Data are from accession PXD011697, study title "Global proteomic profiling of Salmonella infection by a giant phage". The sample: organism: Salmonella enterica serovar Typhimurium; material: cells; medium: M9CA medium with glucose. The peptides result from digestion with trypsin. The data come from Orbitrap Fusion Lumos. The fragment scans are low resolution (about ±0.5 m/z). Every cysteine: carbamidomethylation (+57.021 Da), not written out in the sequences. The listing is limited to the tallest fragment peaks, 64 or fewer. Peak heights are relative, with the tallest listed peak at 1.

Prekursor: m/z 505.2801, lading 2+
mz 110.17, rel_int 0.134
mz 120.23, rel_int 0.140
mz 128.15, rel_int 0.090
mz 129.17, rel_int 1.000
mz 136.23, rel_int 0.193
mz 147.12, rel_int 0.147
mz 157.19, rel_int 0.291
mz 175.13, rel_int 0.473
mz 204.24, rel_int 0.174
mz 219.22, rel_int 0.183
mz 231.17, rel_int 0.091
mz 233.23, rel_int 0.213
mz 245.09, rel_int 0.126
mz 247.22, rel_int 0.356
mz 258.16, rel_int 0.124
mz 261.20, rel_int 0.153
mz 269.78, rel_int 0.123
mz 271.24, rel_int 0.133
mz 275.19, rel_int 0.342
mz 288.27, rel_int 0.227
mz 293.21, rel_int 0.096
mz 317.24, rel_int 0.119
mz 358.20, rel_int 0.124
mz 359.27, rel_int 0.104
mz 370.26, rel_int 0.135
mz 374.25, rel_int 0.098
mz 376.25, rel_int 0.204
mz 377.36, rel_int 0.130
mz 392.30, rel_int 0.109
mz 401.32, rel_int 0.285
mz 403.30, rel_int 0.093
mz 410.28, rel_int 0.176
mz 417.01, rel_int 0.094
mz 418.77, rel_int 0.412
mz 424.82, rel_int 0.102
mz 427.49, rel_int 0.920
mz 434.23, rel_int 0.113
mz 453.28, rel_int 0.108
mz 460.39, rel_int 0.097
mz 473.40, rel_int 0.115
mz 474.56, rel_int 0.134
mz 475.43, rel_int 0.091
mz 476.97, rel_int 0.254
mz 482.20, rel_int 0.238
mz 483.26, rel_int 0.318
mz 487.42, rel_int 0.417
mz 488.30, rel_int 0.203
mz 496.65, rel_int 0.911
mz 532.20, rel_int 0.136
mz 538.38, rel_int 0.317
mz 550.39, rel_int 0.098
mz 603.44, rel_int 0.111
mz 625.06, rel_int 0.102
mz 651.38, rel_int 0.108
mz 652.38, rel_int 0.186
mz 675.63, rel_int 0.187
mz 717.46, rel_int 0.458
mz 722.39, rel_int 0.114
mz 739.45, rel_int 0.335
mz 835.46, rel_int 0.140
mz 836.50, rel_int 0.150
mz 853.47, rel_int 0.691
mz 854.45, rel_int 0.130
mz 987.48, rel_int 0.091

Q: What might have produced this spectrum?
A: GVNSNHIIR
Certainty: confident, 99%

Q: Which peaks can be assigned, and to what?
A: {"a2": 129.17, "y7(2+)": 427.49, "precursor-H2O(2+)": 496.65, "y7": 853.47, "y1": 175.13, "y6": 739.45, "y4": 538.38, "b2": 157.19, "y3": 401.32, "y8(2+)": 476.97, "y2": 288.27, "y5": 652.38, "y7-NH3": 836.50, "b8": 835.46, "y6(2+)": 370.26, "imm H": 110.17, "b3 or y2-NH3": 271.24, "y7 iso1": 854.45, "b4": 358.20, "y4(2+)": 269.78, "b7": 722.39}

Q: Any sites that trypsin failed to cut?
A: Missed sites: 0.

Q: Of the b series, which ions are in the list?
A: b2, b4, b7 and b8.

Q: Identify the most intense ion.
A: m/z 129.17 represents a2, namely the first 2 residues (GV), charge 1+, minus CO.